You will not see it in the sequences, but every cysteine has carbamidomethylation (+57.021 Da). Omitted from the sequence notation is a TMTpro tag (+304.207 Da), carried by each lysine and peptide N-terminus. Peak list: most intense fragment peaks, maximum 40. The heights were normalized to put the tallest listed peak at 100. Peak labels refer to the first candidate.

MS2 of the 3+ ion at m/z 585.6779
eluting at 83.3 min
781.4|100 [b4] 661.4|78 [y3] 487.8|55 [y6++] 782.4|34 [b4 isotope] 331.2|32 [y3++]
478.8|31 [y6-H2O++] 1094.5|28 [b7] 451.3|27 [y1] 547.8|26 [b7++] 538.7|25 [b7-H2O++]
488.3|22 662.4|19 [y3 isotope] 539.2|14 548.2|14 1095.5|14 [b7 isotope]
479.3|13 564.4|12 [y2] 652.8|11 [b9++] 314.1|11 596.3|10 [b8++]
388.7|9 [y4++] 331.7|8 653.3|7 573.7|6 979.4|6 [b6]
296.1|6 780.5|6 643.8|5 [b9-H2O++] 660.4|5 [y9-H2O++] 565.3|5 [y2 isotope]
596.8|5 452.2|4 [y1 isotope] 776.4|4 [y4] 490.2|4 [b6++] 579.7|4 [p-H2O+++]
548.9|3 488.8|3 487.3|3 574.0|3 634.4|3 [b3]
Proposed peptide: IDTFPTDPIK (confidence 99%)
PTMs: only the fixed ones
Formula: C69[13C]14H133N13[15N]4O23
Monoisotopic mass: 1754.0111 Da
Precursor mass error: +0.4 ppm
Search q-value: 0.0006
Precursor neutral mass: 1754.012 Da
Peptide ends: one end was not made by the enzyme

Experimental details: Source species: Macaca mulatta. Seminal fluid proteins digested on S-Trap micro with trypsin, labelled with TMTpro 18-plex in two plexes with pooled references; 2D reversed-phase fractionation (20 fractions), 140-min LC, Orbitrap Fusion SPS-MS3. Sample conditions: run type: fraction series; material: seminal fluid; mixed conditions: pre-THC, moderate THC, heavy THC and post-discontinuation samples plus pooled reference. Digestion of the proteins employed trypsin. Instrument of acquisition: Orbitrap Fusion. Fragment m/z values are accurate only to about 0.5.